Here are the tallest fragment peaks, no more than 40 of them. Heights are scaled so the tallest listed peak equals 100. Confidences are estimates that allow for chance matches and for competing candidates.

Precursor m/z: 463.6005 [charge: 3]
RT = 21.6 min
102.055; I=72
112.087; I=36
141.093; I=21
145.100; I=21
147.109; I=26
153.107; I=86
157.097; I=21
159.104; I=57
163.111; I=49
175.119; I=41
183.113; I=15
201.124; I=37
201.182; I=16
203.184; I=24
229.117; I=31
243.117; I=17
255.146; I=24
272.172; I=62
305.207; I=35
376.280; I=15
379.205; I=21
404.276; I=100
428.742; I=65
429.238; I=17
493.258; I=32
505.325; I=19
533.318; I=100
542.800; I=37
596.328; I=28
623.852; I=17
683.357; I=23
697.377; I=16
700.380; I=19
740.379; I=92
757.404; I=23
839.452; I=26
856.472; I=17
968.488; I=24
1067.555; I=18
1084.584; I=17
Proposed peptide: [+304.2054]-VEVGSGQRPR [0.99]
Modifications: an iTRAQ 8-plex tag on the N-terminus
Chemical formula: C51[13C]7H101N20[15N]O18
Theoretical neutral mass: 1387.7839 Da
Error: -3.0 ppm
Explained intensity: 65%
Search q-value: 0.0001
Protein: 2-aminoethanethiol dioxygenase (ADO, A0A8C2PHF3)
Species: Capra hircus
Precursor neutral mass: 1387.780 Da
Explained peaks: b2 = 533.318, b1 = 404.276, y7-NH3 = 740.379, E immonium = 102.055, y8++ = 428.742, y2 = 272.172, y1 = 175.119, internal EV-CO = 201.124, R-NH3 immonium = 112.087, y9++ = 493.258, internal EV = 229.117, y5-NH3 = 596.328, y8-NH3 = 839.452, y9-NH3 = 968.488, y2-NH3 = 255.146, y7 = 757.404, y6-NH3 = 683.357, y7++ = 379.205, internal VG = 157.097, a2 = 505.325, y6 = 700.380, y8 = 856.472, a1 = 376.280

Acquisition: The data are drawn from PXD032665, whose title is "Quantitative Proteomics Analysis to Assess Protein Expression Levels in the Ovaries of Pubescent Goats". Sample origin: Capra hircus. Conditions of this sample: strain: Anhui white goat; material: ovary; itraq mix: prepubertal and pubertal ovaries. Cleavage enzyme: trypsin. The data come from Q Exactive HF.